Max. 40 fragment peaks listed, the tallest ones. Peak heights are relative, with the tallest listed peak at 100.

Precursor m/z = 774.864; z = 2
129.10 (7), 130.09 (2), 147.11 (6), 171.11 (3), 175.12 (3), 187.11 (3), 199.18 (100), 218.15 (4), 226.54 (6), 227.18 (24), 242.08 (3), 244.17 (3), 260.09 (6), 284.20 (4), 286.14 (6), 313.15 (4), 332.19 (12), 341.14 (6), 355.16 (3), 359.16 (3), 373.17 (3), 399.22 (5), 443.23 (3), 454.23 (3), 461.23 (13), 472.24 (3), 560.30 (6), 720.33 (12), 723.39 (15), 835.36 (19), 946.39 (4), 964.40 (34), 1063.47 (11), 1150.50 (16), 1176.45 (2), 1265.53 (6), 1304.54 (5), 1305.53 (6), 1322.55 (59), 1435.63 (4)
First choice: IIGDSVEDC(cam)VENAK
Conf.: firm
Mods: carbamidomethylation on C9
Calculated monoisotopic mass: 1547.7137 Da
Share of listed intensity explained: 89%
Cleavages seen: 13 of 13
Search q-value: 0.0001
Observed mass: 1547.713 Da
Stretches of unproven order: none
Peaks accounted for: 129.10 = y1-H2O, 130.09 = y1-NH3, 147.11 = y1, 171.11 = int IG, 187.11 = int SV, 199.18 = a2, 218.15 = y2, 227.18 = b2, 242.08 = int GDS-H2O, 260.09 = int GDS, 284.20 = b3, 286.14 = int IGD, 332.19 = y3, 359.16 = int GDSV, 373.17 = int IGDS, 399.22 = b4, 443.23 = y4-H2O, 461.23 = y4, 560.30 = y5, 720.33 = y6, 835.36 = y7, 946.39 = y8-H2O, 964.40 = y8, 1063.47 = y9, 1150.50 = y10, 1265.53 = y11, 1304.54 = y12-H2O, 1305.53 = y12-NH3, 1322.55 = y12, 1435.63 = y13

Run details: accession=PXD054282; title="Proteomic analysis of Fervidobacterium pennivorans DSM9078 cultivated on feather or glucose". In terms of species, the sample is from Fervidobacterium pennivorans DSM 9078. Sample conditions: strain: DSM 9078; genome: CP003260. Proteolytic enzyme: trypsin. Instrument used: Orbitrap Exploris 480.